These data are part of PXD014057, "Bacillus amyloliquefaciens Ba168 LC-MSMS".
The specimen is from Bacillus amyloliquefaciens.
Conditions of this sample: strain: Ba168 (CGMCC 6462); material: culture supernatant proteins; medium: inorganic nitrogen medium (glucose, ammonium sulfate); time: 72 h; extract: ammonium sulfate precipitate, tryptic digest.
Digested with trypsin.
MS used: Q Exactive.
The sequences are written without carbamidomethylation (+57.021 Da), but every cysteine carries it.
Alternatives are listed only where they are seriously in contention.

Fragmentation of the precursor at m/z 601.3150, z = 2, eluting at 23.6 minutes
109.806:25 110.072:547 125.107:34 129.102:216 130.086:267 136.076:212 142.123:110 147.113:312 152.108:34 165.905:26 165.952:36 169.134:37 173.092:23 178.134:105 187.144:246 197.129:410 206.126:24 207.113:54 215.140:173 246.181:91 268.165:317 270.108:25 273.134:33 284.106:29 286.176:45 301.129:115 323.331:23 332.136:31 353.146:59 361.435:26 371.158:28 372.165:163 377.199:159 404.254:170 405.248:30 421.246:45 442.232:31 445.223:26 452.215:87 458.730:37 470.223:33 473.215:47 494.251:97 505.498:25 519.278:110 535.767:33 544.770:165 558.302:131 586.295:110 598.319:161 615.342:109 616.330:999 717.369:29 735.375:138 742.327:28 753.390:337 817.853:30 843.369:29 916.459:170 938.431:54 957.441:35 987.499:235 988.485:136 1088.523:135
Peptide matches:
- LTAYHPDGTVK 99%
Modifications: none; Molecular formula: C54H84N14O17; Bonds covered: 9 of 10; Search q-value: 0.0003; Order taken from the database: G8-T9
Ion assignments:
H immonium: 110.072
y1-H2O: 129.102
y1-NH3: 130.086
Y immonium: 136.076
y1: 147.113
internal TA: 173.092
a2: 187.144
b2-H2O: 197.129
b2: 215.140
y2: 246.181
b3-H2O: 268.165
internal PDG: 270.108
internal YH-CO: 273.134
b3: 286.176
internal YH: 301.129
internal PDGT: 371.158
internal AYH: 372.165
y7^2: 377.199
y4: 404.254
y8^2: 458.730
internal PDGTV: 470.223
internal TAYH: 473.215
y9^2: 494.251
y5: 519.278
y10-H2O^2: 535.767
y10^2: 544.770
a5: 558.302
b5: 586.295
y6-H2O: 598.319
y6: 616.330
y7-H2O: 735.375
y7: 753.390
y8: 916.459
b9-H2O: 938.431
y9: 987.499
y10: 1088.523